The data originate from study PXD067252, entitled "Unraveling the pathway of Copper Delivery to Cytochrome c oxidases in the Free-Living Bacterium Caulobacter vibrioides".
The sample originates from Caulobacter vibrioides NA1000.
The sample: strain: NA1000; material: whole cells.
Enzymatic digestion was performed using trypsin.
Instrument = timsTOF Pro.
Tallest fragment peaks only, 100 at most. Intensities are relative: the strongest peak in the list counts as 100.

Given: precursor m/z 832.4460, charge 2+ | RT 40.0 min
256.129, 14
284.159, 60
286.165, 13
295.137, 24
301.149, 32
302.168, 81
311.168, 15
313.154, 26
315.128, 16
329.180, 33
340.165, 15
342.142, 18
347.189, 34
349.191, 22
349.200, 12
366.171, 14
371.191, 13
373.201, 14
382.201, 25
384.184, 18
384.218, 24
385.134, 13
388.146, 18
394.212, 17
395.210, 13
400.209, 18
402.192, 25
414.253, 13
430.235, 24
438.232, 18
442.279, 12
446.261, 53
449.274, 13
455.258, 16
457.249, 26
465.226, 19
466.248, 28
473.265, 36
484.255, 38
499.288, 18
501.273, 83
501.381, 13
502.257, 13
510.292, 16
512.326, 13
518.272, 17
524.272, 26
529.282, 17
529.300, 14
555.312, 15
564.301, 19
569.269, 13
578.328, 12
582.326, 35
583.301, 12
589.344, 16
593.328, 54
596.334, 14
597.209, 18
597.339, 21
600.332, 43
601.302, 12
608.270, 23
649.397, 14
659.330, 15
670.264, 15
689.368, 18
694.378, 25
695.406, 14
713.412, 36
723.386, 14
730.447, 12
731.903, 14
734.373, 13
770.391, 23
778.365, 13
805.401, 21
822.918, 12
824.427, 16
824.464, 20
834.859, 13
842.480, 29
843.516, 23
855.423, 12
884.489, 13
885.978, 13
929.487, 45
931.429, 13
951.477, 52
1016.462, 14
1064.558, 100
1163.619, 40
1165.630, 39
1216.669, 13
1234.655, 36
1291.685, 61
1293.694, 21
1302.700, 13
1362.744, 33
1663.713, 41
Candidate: TTVAGAVLQETFVEAK
Probability: 99%
Other contenders: none close
Modifications: none
Molecular formula: C74H122N18O25
Explained intensity: 42%
Backbone bonds with an ion: 10 of 15
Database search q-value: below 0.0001
Taxon: Caulobacter vibrioides
Measured neutral mass: 1662.877 Da
Order not shown by the fragments: T1-V3, Q9-E10, E14-K16
Matched peaks: b3-H2O = 284.159, b3 = 302.168, y3-H2O = 329.180, y3 = 347.189, internal-LQE = 371.191, b4 = 373.201, b5 = 430.235, y4 = 446.261, b6 = 501.273, y9-NH3++ = 524.272, y10++ = 582.326, y5 = 593.328, b7 = 600.332, y6 = 694.378, b8-H2O = 695.406, b8 = 713.412, y7-H2O = 805.401, b9-NH3 = 824.464, y8 = 951.477, y9 = 1064.558, y10 = 1163.619, y11-H2O = 1216.669, y11 = 1234.655, y12 = 1291.685, y13 = 1362.744